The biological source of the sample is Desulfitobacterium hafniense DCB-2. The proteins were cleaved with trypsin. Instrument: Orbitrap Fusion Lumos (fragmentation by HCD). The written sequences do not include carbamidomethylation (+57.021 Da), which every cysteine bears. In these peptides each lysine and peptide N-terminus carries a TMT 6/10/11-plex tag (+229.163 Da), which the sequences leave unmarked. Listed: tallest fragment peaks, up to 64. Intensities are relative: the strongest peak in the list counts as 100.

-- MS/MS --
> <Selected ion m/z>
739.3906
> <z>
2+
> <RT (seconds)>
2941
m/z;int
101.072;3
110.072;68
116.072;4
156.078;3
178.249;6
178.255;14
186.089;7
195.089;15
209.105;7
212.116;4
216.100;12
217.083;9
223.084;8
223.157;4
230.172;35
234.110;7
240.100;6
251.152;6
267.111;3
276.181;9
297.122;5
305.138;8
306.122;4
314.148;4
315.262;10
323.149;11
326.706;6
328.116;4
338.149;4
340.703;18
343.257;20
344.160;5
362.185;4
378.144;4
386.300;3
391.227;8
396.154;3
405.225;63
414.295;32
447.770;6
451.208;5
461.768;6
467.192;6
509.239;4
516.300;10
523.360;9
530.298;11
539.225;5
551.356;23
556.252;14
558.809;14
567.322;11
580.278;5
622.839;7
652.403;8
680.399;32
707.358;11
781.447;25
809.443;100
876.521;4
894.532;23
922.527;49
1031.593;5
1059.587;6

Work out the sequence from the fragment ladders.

The precursor ion at m/z 739.3906 carries charge 2+, so its neutral mass is 1476.767 Da.

In the b series, reading runs from the N-terminus and begins at a proton (1.007):
b1 343.257: +342.250 = L/I with the terminal +229.16
b2 414.295: +71.038 = A
b3 551.356: +137.061 = H
b4 680.399: +129.043 = E
b5 809.443: +129.044 = E
b6 922.527: +113.084 = L/I
b7 1059.587: +137.060 = H
Interval from the last b ion to the full peptide (MH+ less H2O): 400.18 = a gap, not read here

Reading, N- to C-terminus: LAHEELH<400.18> (unresolved stretches are given as masses). Each L may be isoleucine.

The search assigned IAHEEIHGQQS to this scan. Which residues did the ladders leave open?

GQQS accounts for the 400.18 gap (calc. 400.171).
Total: 1476.752 Da calculated, 1476.767 Da from the precursor.

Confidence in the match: 99%
Peak assignments:
101.072  imm. Q
110.072  imm. H
186.089  GQ internal
195.089  HG internal
209.105  AH internal
216.100  y2-H2O
217.083  y2-NH3
223.157  IH-CO internal
230.172  cleaved tag
234.110  y2
251.152  IH internal
267.111  HE internal
314.148  GQQ internal
315.262  a1
323.149  HGQ internal
338.149  AHE internal
343.257  b1
344.160  y3-H2O
378.144  HEE-H2O internal
386.300  a2
396.154  HEE internal
405.225  b5++
414.295  b2
451.208  HGQQ internal
461.768  b6++
467.192  AHEE internal
509.239  HEEI internal
523.360  a3
530.298  b7++
539.225  y5-NH3
551.356  b3
556.252  y5
558.809  b8++
622.839  b9++
652.403  a4
680.399  b4
781.447  a5
809.443  b5
894.532  a6
922.527  b6
1031.593  a7
1059.587  b7